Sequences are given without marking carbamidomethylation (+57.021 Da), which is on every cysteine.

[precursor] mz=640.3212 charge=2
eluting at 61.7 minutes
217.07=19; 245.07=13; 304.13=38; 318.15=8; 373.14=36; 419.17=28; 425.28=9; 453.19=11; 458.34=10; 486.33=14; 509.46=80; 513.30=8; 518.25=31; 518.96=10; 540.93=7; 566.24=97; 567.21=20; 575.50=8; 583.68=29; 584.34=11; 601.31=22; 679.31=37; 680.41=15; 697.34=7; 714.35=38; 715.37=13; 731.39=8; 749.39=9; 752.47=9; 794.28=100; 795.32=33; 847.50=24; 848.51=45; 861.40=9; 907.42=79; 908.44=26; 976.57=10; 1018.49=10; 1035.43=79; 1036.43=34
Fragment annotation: 304.13 (y2 +ER), 419.17 (y3 +D), 566.24 (y4 +F), 679.31 (y5 +I), 794.28 (y6 +D), 907.42 (y7 +L), 1035.43 (y8 +Q), 518.25 (y8²⁺), 583.68 (y9²⁺ +M), 245.07 (b2 +IM), 373.14 (b3 +Q), 486.33 (b4 +L), 601.31 (b5 +D), 714.35 (b6 +I), 861.40 (b7 +F), 976.57 (b8 +D), 1018.49 (y8-NH3), 697.34 (b6-NH3), 217.07 (a2), 458.34 (a4), 567.21 (y4 M+1), 680.41 (y5 M+1), 715.37 (b6 M+1), 795.32 (y6 M+1), 908.44 (y7 M+1), 1036.43 (y8 M+1)
Candidate: IMQLDIFDER - 99%
Formula: C56H90N14O18S
Monoisotopic mass: 1278.6278 Da
Mass error: +0.0 ppm
Matched intensity: 77%
Backbone bonds with an ion: 8 of 9
Species: Trypanosoma cruzi
Order taken from the database: E9-R10

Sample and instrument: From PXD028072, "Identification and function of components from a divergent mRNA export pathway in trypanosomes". The sample was taken from Trypanosoma cruzi Dm28c. Cleavage enzyme: trypsin. Measured on LTQ Orbitrap XL ETD. Fragment tolerance: 0.5 m/z.